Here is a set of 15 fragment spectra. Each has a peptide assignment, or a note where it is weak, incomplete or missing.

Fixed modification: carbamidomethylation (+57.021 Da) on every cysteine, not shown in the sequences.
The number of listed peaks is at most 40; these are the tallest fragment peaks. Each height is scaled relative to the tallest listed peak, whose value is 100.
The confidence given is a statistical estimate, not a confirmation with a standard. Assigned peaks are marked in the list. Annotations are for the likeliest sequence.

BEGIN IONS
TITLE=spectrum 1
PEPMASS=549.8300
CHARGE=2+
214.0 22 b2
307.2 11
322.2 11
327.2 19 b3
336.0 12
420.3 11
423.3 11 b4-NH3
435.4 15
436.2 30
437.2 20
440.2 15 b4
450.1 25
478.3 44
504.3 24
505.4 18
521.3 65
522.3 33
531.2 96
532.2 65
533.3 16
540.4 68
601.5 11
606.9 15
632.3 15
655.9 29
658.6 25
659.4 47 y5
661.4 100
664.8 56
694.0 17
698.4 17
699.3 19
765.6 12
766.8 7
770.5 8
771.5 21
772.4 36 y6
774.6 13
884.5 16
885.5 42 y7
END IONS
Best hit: VNILFDFVK(+4)
Match confidence: speculative, 30%

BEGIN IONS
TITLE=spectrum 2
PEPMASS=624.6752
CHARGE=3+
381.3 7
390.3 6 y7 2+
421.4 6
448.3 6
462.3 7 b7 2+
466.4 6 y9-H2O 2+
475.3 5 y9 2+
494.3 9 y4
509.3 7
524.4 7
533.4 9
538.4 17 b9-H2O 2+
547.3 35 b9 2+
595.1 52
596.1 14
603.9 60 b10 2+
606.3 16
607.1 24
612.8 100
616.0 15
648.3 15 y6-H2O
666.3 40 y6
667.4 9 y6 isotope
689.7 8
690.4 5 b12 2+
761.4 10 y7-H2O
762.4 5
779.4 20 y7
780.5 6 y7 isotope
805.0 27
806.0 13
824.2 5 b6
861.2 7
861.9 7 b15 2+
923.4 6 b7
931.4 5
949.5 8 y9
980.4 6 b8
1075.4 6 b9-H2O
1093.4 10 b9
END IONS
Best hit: EDFK(+4)NWVGILATNTQK(+4)
Match confidence: firm, 99%

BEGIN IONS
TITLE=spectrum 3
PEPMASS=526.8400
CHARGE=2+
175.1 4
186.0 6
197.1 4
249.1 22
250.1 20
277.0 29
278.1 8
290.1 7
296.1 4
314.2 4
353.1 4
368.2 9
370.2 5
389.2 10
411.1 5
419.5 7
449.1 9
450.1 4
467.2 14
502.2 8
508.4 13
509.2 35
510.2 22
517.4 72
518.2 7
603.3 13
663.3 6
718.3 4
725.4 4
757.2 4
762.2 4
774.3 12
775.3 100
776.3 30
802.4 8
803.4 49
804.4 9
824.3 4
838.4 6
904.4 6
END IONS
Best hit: unidentified

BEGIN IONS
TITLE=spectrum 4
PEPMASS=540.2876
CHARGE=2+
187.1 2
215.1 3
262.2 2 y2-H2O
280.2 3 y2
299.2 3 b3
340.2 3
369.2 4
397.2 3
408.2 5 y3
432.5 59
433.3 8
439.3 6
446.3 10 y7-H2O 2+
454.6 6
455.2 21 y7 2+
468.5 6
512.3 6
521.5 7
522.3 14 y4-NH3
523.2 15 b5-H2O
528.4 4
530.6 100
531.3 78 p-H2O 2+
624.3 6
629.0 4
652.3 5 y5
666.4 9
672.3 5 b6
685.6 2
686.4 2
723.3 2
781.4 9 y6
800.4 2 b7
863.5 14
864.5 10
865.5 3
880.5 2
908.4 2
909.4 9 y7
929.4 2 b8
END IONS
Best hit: AVQEIMQEK(+4)
Match confidence: firm, 99%

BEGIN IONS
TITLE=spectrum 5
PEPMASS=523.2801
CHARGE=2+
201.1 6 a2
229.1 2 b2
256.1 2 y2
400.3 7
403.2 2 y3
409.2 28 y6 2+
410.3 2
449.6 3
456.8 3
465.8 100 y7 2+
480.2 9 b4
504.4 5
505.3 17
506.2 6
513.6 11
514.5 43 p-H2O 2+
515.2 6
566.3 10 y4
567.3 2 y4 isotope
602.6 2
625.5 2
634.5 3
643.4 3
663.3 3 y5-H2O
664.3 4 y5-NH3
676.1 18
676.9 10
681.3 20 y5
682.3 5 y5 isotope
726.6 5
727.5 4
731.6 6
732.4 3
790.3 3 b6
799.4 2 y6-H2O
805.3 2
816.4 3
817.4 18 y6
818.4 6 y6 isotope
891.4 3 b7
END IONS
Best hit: DLK(+8)DYFTK(+8)
Match confidence: firm, 99%

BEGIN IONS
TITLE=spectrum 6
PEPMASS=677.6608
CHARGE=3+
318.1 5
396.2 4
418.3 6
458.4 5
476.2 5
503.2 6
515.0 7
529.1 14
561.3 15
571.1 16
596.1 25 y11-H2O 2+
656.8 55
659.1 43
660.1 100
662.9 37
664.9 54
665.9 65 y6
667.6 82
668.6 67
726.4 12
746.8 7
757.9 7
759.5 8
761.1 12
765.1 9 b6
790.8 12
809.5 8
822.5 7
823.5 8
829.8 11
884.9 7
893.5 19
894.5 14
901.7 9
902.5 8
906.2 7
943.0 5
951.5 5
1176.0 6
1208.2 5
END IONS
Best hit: (ac)-LYVTFVGEEGLDYSGPSR
Match confidence: tentative, 40%

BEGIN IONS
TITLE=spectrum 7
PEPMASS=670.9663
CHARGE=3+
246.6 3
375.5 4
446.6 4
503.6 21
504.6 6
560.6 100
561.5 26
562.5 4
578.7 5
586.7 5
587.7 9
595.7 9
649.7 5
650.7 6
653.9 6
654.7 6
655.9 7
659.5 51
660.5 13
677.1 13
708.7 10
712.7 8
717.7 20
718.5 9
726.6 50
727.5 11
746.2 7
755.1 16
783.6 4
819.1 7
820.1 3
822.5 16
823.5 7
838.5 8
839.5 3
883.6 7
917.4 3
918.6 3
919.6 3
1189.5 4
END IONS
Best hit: no reliable match

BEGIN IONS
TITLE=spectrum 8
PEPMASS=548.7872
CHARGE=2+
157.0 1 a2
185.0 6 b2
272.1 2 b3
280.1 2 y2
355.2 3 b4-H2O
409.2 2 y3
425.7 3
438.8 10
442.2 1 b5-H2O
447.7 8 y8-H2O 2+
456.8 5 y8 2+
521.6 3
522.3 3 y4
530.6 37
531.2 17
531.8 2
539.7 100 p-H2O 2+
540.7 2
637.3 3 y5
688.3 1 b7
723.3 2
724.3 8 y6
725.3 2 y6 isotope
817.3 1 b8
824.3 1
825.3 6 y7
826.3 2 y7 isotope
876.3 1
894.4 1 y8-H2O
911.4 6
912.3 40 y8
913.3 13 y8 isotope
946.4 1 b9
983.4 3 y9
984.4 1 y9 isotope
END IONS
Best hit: LASTSDIEEK(+4)
Match confidence: firm, 99%

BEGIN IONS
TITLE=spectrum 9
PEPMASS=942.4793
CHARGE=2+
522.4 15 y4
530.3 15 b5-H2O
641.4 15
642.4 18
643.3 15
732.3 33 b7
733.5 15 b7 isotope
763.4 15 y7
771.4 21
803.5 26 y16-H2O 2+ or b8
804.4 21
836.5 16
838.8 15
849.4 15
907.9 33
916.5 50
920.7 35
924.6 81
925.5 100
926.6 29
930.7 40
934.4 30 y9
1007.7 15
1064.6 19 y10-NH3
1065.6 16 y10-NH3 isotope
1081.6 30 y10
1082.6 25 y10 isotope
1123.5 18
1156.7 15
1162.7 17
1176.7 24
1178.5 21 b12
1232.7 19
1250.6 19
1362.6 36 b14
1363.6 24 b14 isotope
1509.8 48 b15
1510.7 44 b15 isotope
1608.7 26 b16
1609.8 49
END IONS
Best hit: (+26)-AYSEALAAFGNGALFVEK
Match confidence: good, 90%

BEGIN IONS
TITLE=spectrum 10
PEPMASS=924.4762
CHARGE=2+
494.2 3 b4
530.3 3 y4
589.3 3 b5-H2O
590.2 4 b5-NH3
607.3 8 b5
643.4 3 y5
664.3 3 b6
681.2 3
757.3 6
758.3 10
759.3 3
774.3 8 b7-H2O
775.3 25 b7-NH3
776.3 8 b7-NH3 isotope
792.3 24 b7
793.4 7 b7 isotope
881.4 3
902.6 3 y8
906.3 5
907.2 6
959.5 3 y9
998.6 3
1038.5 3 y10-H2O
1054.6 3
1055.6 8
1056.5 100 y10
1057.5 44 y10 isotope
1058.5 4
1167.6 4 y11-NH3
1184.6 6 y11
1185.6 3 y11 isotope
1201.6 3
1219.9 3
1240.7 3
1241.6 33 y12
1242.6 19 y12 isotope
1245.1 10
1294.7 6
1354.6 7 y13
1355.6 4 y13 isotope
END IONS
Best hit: FTNMLGQPGSTALDLFK(+8)
Match confidence: firm, 99%

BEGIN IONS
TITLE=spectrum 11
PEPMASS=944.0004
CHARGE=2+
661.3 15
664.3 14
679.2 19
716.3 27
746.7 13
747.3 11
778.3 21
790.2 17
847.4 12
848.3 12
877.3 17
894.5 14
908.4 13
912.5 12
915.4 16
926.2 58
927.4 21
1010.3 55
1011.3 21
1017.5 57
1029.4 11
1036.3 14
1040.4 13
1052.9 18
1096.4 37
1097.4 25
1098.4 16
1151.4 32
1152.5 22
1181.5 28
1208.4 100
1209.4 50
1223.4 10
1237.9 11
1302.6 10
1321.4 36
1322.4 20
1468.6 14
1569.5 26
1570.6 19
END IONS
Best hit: unidentified

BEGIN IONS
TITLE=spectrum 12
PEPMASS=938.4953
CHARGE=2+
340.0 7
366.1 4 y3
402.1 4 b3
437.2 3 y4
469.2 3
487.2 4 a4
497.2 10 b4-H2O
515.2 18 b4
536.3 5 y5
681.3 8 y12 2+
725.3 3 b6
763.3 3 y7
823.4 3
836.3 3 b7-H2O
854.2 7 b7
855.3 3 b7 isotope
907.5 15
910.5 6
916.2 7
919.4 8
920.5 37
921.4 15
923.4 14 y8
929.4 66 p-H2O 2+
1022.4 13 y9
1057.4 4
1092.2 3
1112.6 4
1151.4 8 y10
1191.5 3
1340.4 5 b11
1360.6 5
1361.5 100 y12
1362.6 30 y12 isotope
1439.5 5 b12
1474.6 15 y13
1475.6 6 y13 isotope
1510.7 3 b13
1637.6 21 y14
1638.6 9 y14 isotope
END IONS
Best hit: HTYLPLEVCNIVAGQR(+6)
Match confidence: firm, 99%

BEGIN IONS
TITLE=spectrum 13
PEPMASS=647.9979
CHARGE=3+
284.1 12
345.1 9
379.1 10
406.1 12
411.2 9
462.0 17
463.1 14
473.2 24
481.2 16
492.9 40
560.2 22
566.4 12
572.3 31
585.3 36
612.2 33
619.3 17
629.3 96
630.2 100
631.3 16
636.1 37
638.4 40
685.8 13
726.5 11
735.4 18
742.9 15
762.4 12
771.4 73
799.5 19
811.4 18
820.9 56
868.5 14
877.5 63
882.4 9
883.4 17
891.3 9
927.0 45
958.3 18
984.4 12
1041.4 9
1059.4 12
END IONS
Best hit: not identified

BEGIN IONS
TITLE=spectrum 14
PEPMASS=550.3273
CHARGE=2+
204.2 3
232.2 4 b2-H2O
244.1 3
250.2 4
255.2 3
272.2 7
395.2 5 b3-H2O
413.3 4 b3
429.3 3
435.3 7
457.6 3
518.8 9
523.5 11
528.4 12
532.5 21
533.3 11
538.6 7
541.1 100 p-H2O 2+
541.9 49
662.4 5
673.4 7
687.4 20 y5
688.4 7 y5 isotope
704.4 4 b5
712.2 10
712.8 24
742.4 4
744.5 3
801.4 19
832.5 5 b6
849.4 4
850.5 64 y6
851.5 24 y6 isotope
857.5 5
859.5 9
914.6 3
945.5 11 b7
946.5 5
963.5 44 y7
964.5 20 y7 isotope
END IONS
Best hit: K(+8)LYYQQLK(+8)
Match confidence: firm, 99%

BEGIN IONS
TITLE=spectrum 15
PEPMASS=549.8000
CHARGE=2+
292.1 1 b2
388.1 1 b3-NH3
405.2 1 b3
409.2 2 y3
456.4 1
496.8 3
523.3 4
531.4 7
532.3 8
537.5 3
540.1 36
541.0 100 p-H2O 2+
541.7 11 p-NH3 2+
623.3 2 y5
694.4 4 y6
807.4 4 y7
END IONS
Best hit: QYIATIHSR(+10)
Match confidence: fair, 80%

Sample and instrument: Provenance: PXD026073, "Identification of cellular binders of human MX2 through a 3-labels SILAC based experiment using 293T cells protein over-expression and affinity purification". Sample source (organism): Homo sapiens. The study searches for cellular proteins that bind the interferon-induced antiviral protein MX2 in human 293T cells. Tagged MX2, MX1, the MX2 R11-13A mutant, GFP or GFP fused to the MX2 amino-terminal domain, or empty vector were over-expressed in cells labelled by 3-plex SILAC, affinity purified, pooled and compared by binding protein ratios. Digestion: trypsin. The peptides were measured on LTQ Orbitrap Velos. Fragment masses are of low resolution, good to about 0.5 m/z.